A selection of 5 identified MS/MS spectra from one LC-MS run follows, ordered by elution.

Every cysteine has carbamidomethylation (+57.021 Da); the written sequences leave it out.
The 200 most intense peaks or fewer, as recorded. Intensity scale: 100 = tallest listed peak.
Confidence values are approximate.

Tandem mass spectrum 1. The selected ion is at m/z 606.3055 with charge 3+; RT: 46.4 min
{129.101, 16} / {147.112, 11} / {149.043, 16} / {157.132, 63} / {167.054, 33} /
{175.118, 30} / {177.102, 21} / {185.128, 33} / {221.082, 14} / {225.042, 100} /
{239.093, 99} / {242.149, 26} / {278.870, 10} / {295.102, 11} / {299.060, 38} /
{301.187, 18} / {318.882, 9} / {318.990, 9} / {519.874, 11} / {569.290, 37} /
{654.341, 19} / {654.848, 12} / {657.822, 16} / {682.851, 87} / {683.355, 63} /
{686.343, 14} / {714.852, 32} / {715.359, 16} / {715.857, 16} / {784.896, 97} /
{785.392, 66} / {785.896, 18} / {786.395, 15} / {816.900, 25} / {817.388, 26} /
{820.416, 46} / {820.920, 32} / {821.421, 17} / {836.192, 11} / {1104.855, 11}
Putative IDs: {"LAGFGGLGQRPNPM(ox)TER": "90%"}
Modified residues: oxidation on M14 | Precursor error: -5.7 ppm
Assigned peaks: 157.132 [a2] | 175.118 [y1] | 185.128 [b2] | 242.149 [b3] | 654.341 [y12-CH4SO++] | 654.848 [y12-CH4SO++ iso1] | 657.822 [y11++] | 682.851 [y13-CH4SO++] | 683.355 [y13-CH4SO++ iso1] | 686.343 [y12++] | 714.852 [y13++] | 715.359 [y13++ iso1] | 715.857 [y13++ iso2] | 784.896 [y15-CH4SO++] | 785.392 [y15-CH4SO++ iso1] | 785.896 [y15-CH4SO++ iso2] | 786.395 [y15-CH4SO++ iso3] | 816.900 [y15++]

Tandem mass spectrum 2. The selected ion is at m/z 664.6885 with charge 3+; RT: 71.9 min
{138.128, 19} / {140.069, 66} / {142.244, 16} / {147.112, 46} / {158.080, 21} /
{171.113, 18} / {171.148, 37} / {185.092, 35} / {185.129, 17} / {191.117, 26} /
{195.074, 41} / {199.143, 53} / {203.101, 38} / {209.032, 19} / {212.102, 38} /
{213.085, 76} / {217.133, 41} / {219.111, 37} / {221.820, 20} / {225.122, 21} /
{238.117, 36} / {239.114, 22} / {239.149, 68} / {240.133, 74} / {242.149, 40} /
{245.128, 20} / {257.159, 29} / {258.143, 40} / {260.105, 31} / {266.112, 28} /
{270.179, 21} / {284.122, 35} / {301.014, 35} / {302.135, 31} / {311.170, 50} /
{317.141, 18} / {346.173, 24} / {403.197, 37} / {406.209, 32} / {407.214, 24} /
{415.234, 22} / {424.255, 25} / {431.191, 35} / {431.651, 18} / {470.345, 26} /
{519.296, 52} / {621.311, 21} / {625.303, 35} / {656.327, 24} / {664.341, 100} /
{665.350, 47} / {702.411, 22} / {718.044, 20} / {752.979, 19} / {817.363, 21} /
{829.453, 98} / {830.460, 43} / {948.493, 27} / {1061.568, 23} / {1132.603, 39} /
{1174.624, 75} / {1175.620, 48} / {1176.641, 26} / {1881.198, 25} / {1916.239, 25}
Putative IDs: {"ETAFLQKPFTPNVLMQK": "90%"}
Modified residues: none | Precursor error: -5.7 ppm
Assigned peaks: 147.112 [y1] | 203.101 [a2] | 213.085 [b2-H2O] | 257.159 [y2-H2O] | 258.143 [y2-NH3] | 284.122 [b3-H2O] | 302.135 [b3] | 311.170 [int PNV] | 346.173 [int PFT] | 406.209 [y3] | 415.234 [y7++] | 424.255 [int PNVL] | 431.191 [b4-H2O] | 519.296 [y4] | 829.453 [y7] | 830.460 [y7 iso1] | 1174.624 [y10] | 1175.620 [y10 iso1]

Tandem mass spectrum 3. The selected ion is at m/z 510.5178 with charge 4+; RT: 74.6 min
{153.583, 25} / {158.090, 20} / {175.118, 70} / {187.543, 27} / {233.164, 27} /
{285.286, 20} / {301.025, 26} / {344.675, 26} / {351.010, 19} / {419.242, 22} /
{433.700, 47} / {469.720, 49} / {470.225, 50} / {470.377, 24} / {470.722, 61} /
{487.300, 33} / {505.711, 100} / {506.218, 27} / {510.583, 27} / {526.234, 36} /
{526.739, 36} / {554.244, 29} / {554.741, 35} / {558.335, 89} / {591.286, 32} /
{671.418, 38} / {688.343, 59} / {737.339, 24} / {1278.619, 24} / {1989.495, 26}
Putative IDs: {"AHRDWAEGQIGFLANVVR": "90%"}
Modified residues: none | Precursor error: -3.7 ppm
Assigned peaks: 158.090 [y1-NH3] | 175.118 [y1] | 433.700 [b7++] | 487.300 [y4] | 526.234 [b9++] | 526.739 [b9++ iso1] | 558.335 [y5] | 671.418 [y6] | 737.339 [b6]

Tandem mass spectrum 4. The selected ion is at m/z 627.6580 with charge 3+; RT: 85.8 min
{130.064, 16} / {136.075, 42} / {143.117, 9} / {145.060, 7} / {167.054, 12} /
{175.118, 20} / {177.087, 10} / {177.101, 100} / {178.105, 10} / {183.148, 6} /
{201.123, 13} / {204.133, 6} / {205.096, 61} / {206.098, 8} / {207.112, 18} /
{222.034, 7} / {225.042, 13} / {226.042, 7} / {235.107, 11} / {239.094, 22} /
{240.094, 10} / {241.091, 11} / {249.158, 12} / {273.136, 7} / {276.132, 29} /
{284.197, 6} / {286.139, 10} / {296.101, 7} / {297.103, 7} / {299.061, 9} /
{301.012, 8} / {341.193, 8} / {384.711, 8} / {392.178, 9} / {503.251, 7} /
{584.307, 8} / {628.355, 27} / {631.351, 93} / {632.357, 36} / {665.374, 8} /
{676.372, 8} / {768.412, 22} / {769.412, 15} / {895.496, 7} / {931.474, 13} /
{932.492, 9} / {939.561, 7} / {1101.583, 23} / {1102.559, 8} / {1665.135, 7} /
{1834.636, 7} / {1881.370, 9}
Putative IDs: {"GFAYLDIGLYHPPVYR": "90%"}
Modified residues: none | Precursor error: -5.3 ppm
Assigned peaks: 136.075 [imm Y] | 175.118 [y1] | 177.101 [a2] | 178.105 [a2 iso1] | 205.096 [b2] | 206.098 [b2 iso1] | 207.112 [int AY-CO] | 235.107 [int AY] | 276.132 [b3] | 284.197 [int IGL] | 286.139 [int DIG] | 384.711 [y6++] | 392.178 [int YLD] | 631.351 [y5] | 632.357 [y5 iso1] | 768.412 [y6] | 769.412 [y6 iso1] | 931.474 [y7] | 932.492 [b9-H2O] | 1101.583 [y9]

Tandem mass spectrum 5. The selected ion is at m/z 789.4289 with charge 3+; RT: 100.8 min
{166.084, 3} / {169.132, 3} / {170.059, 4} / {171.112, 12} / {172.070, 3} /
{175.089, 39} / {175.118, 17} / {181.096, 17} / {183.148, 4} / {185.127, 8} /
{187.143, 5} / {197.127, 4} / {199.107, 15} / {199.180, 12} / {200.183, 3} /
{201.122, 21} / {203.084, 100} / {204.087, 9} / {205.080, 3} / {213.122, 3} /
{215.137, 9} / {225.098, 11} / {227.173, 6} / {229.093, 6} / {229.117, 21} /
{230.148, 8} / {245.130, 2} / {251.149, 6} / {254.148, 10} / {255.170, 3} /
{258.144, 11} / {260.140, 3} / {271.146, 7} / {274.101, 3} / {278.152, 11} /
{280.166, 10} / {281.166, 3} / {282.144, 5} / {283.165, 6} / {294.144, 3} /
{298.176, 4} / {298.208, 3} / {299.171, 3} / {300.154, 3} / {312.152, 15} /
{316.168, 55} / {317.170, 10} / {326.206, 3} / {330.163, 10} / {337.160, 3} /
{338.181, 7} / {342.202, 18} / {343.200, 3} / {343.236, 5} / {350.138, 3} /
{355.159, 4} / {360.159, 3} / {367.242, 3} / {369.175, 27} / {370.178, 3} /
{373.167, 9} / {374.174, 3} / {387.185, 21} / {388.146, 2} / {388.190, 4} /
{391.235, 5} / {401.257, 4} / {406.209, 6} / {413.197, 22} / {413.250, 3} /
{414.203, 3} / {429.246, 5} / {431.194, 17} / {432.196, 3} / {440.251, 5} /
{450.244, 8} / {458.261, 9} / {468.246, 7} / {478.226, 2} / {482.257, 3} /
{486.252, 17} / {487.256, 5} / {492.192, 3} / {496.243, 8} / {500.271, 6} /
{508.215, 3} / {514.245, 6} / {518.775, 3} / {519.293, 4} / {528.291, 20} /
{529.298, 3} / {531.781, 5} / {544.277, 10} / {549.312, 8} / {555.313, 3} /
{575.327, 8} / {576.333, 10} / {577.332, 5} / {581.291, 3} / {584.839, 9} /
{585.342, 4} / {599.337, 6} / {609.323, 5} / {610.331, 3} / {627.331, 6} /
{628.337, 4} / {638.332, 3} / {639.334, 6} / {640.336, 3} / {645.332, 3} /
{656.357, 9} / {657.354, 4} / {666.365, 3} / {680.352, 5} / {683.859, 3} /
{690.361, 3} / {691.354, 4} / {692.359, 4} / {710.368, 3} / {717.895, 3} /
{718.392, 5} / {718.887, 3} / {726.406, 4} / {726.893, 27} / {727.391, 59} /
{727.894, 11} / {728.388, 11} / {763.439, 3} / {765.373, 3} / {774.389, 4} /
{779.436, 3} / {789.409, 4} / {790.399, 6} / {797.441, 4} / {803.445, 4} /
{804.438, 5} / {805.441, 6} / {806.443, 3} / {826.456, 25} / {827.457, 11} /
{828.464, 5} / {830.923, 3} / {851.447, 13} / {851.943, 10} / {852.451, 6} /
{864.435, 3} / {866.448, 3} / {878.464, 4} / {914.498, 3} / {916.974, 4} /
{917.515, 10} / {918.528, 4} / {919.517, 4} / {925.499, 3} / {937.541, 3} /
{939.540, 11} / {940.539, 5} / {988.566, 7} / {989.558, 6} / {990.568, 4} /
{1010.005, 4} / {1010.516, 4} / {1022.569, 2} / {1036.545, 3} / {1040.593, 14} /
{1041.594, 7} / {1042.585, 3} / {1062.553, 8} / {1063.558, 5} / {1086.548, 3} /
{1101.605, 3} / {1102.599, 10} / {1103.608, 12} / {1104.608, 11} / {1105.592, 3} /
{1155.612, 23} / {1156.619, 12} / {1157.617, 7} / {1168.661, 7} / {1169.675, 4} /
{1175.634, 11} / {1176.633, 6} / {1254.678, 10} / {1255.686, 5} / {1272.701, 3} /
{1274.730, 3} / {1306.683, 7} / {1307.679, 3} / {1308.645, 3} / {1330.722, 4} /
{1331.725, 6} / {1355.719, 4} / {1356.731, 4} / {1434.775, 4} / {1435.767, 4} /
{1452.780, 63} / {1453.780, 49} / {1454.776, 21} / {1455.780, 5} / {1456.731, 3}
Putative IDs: {"MAIIDITGVPTVDTLVAQHLMK": "99%"}
Modified residues: none | Precursor error: -4.2 ppm
Assigned peaks: 169.132 [int VP-CO] | 171.112 [int VA] | 175.089 [a2] | 181.096 [int PT-H2O] | 185.127 [int AI] | 187.143 [int IT-CO] | 197.127 [int VP] | 199.107 [int PT] | 199.180 [int II-CO] | 200.183 [int II-CO iso1] | 201.122 [int TV] | 203.084 [b2] | 204.087 [b2 iso1] | 215.137 [int IT] | 227.173 [int II] | 229.117 [int ID] | 245.130 [int LM] | 251.149 [int HL] | 254.148 [int GVP] | 258.144 [int TGV] | 260.140 [y2-H2O] | 278.152 [y2] | 280.166 [int VPT-H2O] | 298.176 [int VPT] | 298.208 [int AII] | 299.171 [int VAQ] | 312.152 [int DIT-H2O] | 316.168 [b3] | 317.170 [b3 iso1] | 330.163 [int DIT] | 337.160 [int AQH] | 342.202 [int IID] | 387.185 [int DITG] | 388.190 [int DITG iso1] | 391.235 [y3] | 401.257 [a4] | 413.197 [int PTVD] | 414.203 [int PTVD iso1] | 429.246 [b4] | 450.244 [int AQHL] | 514.245 [int PTVDT] | 528.291 [y4] | 529.298 [y4 iso1] | 544.277 [b5] | 627.331 [int PTVDTL] | 628.337 [int PTVDTL iso1] | 656.357 [y5] | 657.354 [y5 iso1] | 710.368 [y6-NH3] | 717.895 [y13-H2O++] | 718.392 [y13-H2O++ iso1] | 718.887 [y13-H2O++ iso2] | 726.893 [y13++] | 727.391 [y6] | 728.388 [y6 iso1] | 826.456 [y7] | 827.457 [y7 iso1] | 828.464 [y7 iso2] | 914.498 [b9] | 939.540 [y8] | 940.539 [y8 iso1] | 1022.569 [y9-H2O] | 1036.545 [b20-NH3++] | 1040.593 [y9] | 1041.594 [y9 iso1] | 1155.612 [y10] | 1156.619 [y10 iso1] | 1157.617 [y10 iso2] | 1254.678 [y11] | 1255.686 [y11 iso1] | 1355.719 [y12] | 1356.731 [y12 iso1] | 1434.775 [y13-H2O] | 1435.767 [y13-H2O iso1] | 1452.780 [y13] | 1453.780 [y13 iso1] | 1454.776 [y13 iso2] | 1455.780 [y13 iso3]

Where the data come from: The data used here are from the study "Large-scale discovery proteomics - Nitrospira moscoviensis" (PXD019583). Sample organism: Nitrospira moscoviensis. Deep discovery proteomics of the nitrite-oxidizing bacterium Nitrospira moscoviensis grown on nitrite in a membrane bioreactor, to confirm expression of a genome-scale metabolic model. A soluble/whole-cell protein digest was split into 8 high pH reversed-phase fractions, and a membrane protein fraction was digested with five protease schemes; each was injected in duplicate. Recorded for this sample: run type: fraction series; strain: M-1; genome: NZ_CP011801.1; material: cells; medium: NOB mineral salts medium with nitrite; setting: membrane bioreactor, steady state; extract: soluble protein fraction, high pH reversed-phase fractionated; fraction: high pH fraction 7. Enzymatic digestion was performed using trypsin. The measurements were made on Q Exactive.